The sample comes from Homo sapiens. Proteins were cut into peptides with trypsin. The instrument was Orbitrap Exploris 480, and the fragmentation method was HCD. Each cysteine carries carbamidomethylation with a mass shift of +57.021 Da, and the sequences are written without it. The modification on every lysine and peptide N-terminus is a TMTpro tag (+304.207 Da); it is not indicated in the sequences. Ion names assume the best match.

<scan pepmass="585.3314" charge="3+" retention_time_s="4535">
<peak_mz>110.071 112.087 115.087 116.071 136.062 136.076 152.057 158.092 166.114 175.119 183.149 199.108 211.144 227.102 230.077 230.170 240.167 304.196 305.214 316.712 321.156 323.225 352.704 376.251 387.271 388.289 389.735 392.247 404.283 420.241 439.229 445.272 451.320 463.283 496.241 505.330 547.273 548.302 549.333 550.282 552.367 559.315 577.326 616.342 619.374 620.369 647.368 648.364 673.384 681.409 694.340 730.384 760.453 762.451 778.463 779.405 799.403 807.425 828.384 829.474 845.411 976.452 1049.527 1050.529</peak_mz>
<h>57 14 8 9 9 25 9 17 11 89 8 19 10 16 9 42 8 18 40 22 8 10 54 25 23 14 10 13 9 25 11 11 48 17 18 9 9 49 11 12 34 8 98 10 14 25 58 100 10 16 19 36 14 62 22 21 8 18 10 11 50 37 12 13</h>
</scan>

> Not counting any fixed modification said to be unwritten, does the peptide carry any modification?
No.

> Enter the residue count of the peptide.
10 amino acid residues.

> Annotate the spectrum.
451.32 (y1) | 552.37 (y2) | 681.41 (y3) | 778.46 (y4) | 389.74 (y4++) | 420.24 (b1) | 548.30 (b2) | 647.37 (b3) | 760.45 (b4) | 829.47 (b5-H2O) | 392.25 (a1) | 619.37 (a3) | 305.21 (whole tag)

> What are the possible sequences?
1. DQVLSEPETK - very strong

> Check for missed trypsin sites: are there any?
The peptide contains none.

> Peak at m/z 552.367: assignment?
The peak at m/z 552.367 is assigned to y2, which represents the last 2 residues (TK), charge 1+.

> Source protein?
Proline-rich protein 14 (PRR14, Q9BWN1), residues 429 to 438.

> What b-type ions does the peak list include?
b1, b2, b3 and b4.